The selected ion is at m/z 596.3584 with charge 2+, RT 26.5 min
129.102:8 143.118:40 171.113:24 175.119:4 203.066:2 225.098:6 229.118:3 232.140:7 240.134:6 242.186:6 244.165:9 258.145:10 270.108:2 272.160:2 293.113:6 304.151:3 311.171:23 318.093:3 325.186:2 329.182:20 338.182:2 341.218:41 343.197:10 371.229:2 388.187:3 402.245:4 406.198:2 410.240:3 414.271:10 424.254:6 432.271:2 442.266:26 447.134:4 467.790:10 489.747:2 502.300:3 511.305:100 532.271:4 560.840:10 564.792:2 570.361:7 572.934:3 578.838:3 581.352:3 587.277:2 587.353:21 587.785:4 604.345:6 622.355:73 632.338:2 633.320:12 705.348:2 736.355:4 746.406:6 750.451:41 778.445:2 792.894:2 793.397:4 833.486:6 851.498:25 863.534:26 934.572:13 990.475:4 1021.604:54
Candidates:
1. AVSALKPPSPPK	99%
Formula: C55H94N14O15; Theoretical neutral mass: 1190.7023 Da; Share of listed intensity explained: 83%; Neutral mass: 1190.702 Da; Order not fixed by the main ion series: P7-S9, P11-K12
Annotated peaks:
129.10 y1-H2O
143.12 a2
171.11 b2
240.13 b3-H2O
242.19 internal-LK
244.17 y2
258.15 b3
272.16 internal-SAL
311.17 b4-H2O
329.18 b4
341.22 y3
371.23 internal-VSAL
410.24 y4-H2O
414.27 a5
424.25 b5-H2O
432.27 y8²⁺
442.27 b5
467.79 y9²⁺
502.30 y10-H2O²⁺
511.31 y10²⁺
560.84 y11²⁺
570.36 b6
587.35 parent-H2O²⁺
604.35 y6-H2O
622.36 y6
750.45 y7
833.49 b9-H2O
851.50 b9
863.53 y8
934.57 y9
1021.60 y10

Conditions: Recorded for this sample: run type: standard. The peptide ions were fragmented by HCD. No biological sample was used; the peptides were synthesised.